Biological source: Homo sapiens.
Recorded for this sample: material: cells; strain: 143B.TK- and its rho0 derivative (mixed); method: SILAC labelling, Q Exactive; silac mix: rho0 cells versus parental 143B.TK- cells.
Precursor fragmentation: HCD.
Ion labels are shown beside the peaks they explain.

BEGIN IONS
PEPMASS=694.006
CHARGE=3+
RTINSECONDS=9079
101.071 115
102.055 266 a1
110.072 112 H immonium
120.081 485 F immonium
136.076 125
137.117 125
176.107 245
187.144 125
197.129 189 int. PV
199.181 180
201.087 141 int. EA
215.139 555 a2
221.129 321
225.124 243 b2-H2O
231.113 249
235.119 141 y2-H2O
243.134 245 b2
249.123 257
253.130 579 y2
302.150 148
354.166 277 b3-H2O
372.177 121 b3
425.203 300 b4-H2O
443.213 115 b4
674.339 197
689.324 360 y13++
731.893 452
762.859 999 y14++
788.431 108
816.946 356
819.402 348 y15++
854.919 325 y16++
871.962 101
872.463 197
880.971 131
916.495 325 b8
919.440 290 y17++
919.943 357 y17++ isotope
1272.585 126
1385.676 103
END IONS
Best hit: ELEAIFGRPVVDGEEGEPH
Estimated probability: 90%
Matched intensity: 65% | Organism: Homo sapiens | Observed mass: 2078.996 Da | Order not shown by the fragments: E1-L2, G7-R8, P9-E17, P18-H19